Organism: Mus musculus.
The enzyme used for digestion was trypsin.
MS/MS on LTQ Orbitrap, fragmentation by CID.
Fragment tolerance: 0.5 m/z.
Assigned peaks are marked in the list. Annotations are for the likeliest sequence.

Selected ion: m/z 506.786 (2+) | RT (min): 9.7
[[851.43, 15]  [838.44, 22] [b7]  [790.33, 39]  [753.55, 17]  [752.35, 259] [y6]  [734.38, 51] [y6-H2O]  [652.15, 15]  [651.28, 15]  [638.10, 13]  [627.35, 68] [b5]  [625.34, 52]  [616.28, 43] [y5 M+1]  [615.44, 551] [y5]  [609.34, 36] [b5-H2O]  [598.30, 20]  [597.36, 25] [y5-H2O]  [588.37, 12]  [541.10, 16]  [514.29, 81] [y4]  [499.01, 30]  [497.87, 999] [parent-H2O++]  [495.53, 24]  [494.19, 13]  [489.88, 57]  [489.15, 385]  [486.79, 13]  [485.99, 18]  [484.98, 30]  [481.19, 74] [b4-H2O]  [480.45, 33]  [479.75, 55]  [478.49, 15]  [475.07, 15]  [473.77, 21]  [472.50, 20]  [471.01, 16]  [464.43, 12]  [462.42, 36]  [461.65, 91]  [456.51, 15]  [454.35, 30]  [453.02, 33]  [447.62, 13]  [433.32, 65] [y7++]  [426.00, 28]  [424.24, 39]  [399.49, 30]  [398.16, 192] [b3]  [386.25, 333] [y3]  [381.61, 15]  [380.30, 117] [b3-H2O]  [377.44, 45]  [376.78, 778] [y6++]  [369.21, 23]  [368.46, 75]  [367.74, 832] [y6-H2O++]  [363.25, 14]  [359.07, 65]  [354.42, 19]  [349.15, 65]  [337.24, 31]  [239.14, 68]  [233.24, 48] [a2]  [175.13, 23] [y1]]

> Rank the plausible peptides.
1. FIHTKPNR	very strong

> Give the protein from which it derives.
Neuroligin-1 (Nlgn1, Q99K10), residues 582 to 589 (not unique: other genes encoding it, 1).

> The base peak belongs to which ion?
Identity of m/z 497.87: parent-H2O++ - the whole peptide after loss of water.

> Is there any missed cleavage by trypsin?
None present.

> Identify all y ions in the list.
y1, y3, y4, y5, y6 and y7.